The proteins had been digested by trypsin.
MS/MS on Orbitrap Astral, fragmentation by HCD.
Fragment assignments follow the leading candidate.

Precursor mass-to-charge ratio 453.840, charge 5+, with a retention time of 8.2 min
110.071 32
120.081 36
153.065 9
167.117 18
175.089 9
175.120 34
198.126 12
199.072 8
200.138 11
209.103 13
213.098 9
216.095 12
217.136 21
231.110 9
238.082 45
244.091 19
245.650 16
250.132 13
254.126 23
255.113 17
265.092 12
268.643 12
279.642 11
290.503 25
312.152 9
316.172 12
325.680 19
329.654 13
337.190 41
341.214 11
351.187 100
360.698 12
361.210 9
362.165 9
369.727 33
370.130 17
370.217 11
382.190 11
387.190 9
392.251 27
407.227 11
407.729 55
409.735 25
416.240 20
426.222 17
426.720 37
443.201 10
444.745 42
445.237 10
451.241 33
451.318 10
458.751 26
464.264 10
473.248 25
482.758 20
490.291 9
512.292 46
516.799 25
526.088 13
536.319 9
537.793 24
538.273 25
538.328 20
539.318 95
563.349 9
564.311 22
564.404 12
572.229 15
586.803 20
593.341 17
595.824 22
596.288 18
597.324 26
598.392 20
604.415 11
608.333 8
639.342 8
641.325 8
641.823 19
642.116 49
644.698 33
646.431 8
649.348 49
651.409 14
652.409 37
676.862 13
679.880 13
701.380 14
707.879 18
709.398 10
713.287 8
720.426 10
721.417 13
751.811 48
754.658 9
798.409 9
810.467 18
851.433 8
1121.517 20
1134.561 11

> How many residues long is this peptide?
It contains 16 residues.

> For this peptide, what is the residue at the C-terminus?
Arginine (R)

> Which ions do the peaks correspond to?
[(110.07, "Imm-H"), (175.12, "y1"), (316.17, "y5-H2O++"), (351.19, "b3++"), (360.70, "y6++"), (382.19, "int. MHL"), (407.73, "b4++"), (426.22, "y7++"), (473.25, "b5++"), (482.76, "y8++"), (512.29, "y4"), (536.32, "a2"), (537.79, "y9-H2O++"), (538.27, "y9-NH3++"), (564.31, "b2"), (649.35, "y5"), (701.38, "b3"), (707.88, "b9++"), (851.43, "y7")]

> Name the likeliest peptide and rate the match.
* (tmtpro)-QMHLMIDQLMAHSHLR | confident, 99%

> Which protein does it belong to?
Nonsense-mediated mRNA decay factor SMG9 (SMG9, Q9H0W8), residues 386 to 401.

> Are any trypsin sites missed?
None present.

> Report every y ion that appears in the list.
y1, y4, y5, y6, y7 and y8.

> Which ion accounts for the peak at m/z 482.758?
That peak, m/z 482.758, is y8++: the last 8 residues (LMAHSHLR), charge 2+.